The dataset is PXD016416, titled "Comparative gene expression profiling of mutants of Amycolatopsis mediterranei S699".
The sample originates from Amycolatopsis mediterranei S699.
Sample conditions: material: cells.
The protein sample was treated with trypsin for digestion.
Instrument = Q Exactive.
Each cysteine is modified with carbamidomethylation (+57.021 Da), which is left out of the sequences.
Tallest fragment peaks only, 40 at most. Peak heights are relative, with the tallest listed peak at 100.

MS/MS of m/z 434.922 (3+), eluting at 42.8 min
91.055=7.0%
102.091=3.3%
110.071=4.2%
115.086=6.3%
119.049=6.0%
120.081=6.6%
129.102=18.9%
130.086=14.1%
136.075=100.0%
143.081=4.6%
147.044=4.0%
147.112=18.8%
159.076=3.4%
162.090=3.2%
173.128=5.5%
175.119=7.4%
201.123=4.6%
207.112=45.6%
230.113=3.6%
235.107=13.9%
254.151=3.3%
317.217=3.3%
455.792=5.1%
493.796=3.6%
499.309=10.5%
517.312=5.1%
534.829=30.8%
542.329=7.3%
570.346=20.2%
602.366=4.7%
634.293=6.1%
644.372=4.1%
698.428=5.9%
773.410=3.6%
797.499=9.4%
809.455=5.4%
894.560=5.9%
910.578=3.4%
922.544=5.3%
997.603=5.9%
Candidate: YAASLVRPQGLK
Confidence: near certain
Mods: none
Chemical formula: C59H99N17O16
Intensity explained: 79%
Backbone bonds with an ion: 9 of 11
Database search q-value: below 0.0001
Protein match: DNA topoisomerase (ATP-hydrolyzing) (RAM_06580, A0A9R0U6Q3)
Location: 698-709
Organism: Amycolatopsis mediterranei
Peak assignments:
| m/z | ion |
|---|---|
| 147.112 | y1 |
| 317.217 | y3 |
| 542.329 | y5 |
| 698.428 | y6 |
| 797.499 | y7 |
| 910.578 | y8 |
| 455.792 | y8(2+) |
| 997.603 | y9 |
| 499.309 | y9(2+) |
| 534.829 | y10(2+) |
| 570.346 | y11(2+) |
| 235.107 | b2 |
| 129.102 | y1-H2O |
| 130.086 | y1-NH3 |
| 207.112 | a2 |
| 115.086 | int(AA-CO) |
| 143.081 | int(AA) |
| 159.076 | int(AS) |
| 173.128 | int(SL-CO) |
| 201.123 | int(SL) |
| 230.113 | int(AAS) |
| 136.075 | imm(Y) |